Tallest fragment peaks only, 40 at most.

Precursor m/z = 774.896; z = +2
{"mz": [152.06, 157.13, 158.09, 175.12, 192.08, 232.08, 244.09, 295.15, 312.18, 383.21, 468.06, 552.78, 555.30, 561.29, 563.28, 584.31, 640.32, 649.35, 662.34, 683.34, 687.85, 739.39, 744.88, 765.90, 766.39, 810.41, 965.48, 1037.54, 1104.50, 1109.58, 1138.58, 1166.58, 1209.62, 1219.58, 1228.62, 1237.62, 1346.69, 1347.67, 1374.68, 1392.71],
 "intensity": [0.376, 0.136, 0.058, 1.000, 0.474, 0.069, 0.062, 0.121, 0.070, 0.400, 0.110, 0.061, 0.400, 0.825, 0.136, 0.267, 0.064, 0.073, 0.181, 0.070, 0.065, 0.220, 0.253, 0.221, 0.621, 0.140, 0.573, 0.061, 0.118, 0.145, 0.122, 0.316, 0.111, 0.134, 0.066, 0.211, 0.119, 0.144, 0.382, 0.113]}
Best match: ALQDRPEVQEAHR (confidence 99%)
Mods: none
Chemical formula: C64H105N23O22
Matched intensity: 66%
Backbone bonds with an ion: 8 of 12
Protein match: Transcriptional regulator, AsnC family (SPO2631, Q5LQ65)
Location: 89-101
Protein's organism: Ruegeria pomeroyi
Neutral mass: 1547.777 Da
Fragment matches: 175.12: y1; 561.29: y9²⁺; 766.39: prec-NH3²⁺; 965.48: y8; 383.21: y3; 1374.68: b12; 1166.58: b10; 584.31: b5; 765.90: prec-H2O²⁺; 739.39: y6; 1237.62: b11; 810.41: b7; 157.13: a2; 1138.58: a10; 295.15: y2-NH3; 1209.62: a11; 312.18: y2; 640.32: y5; 244.09: internal QD; 552.78: y9-NH3²⁺; 1037.54: b9; 158.09: y1-NH3

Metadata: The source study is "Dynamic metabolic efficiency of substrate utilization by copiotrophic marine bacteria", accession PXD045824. Species listed for the study: Alteromonas macleodii and Ruegeria pomeroyi DSS-3. Conditions of this sample: strain: DSS-3; material: cells; medium: glucose + acetate. The proteins were cleaved with trypsin. Acquisition was done on Orbitrap Fusion.